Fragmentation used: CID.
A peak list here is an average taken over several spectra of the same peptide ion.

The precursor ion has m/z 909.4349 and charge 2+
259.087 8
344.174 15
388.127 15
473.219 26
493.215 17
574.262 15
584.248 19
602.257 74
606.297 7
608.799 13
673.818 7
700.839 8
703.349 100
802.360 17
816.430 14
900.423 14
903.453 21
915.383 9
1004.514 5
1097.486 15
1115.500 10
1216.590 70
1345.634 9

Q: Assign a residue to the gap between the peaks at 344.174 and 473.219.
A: The residue mass of glutamate (E) is 129.043, which matches the gap of 129.045.

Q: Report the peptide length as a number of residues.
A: 15 amino acid residues.

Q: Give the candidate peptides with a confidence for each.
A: TLEEEPDTSLPLC(cam)WK (very high, 99%)

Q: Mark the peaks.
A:
- 259.087: internal EE
- 344.174: b3
- 388.127: internal EEE
- 473.219: b4
- 493.215: y3
- 574.262: a5
- 584.248: b5-18
- 602.257: b5
- 606.297: y4
- 608.799: y10^2
- 703.349: y5
- 802.360: y13^2
- 816.430: y6
- 900.423: precursor-18^2
- 903.453: y7
- 915.383: b8
- 1004.514: y8
- 1097.486: b10-18
- 1115.500: b10
- 1216.590: y10
- 1345.634: y11

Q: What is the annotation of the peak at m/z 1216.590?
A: m/z 1216.590 is identified as y10, representing the last 10 residues (PDTSLPLCWK), charge 1+.

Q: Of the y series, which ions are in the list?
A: y3, y4, y5, y6, y7, y8, y10, y11 and y13.

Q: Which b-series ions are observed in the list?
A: b3, b4, b5, b8 and b10.

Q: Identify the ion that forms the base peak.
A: The m/z 703.349 peak is y5, meaning the last 5 residues (PLCWK), charge 1+.